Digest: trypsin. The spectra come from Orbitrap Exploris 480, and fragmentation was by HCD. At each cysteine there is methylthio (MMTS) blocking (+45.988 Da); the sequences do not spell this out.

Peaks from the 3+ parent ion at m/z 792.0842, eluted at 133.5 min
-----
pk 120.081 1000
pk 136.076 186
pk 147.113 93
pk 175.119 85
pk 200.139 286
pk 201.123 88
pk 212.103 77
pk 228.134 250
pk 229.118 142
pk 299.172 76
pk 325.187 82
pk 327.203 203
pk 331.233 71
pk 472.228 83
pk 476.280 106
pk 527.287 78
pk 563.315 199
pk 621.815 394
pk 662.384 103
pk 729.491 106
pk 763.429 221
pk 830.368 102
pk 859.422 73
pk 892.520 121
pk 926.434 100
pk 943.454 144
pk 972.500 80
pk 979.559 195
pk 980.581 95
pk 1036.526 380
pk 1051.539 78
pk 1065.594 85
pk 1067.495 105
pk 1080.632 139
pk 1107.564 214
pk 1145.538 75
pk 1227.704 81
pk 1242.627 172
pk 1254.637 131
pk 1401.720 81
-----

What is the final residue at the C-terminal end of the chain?
Arginine (R)

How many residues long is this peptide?
It contains 22 residues.

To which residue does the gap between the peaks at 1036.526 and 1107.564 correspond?
It works out to 71.038, which fits alanine (A) (residue mass 71.037).

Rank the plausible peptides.
NLVMTTLSLFFAGSETVSSTLR, 99%

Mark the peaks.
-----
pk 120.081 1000 [imm F]
pk 136.076 186 [none]
pk 147.113 93 [none]
pk 175.119 85 [y1]
pk 200.139 286 [a2]
pk 201.123 88 [int. LS]
pk 212.103 77 [none]
pk 228.134 250 [b2]
pk 229.118 142 [none]
pk 299.172 76 [none]
pk 325.187 82 [none]
pk 327.203 203 [b3]
pk 331.233 71 [none]
pk 472.228 83 [none]
pk 476.280 106 [y4]
pk 527.287 78 [none]
pk 563.315 199 [y5]
pk 621.815 394 [none]
pk 662.384 103 [y6]
pk 729.491 106 [none]
pk 763.429 221 [y7]
pk 830.368 102 [none]
pk 859.422 73 [none]
pk 892.520 121 [none]
pk 926.434 100 [none]
pk 943.454 144 [none]
pk 972.500 80 [none]
pk 979.559 195 [none]
pk 980.581 95 [none]
pk 1036.526 380 [y10]
pk 1051.539 78 [none]
pk 1065.594 85 [none]
pk 1067.495 105 [none]
pk 1080.632 139 [none]
pk 1107.564 214 [y11]
pk 1145.538 75 [none]
pk 1227.704 81 [none]
pk 1242.627 172 [none]
pk 1254.637 131 [y12]
pk 1401.720 81 [none]
-----

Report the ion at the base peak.
At m/z 120.081: imm F, corresponding to the immonium ion of phenylalanine.

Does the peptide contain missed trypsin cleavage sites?
No.

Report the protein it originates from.
Cytochrome P450 2A1 (Cyp2a1, P11711), residues 288 to 309; the same sequence is also encoded elsewhere (other genes: 1).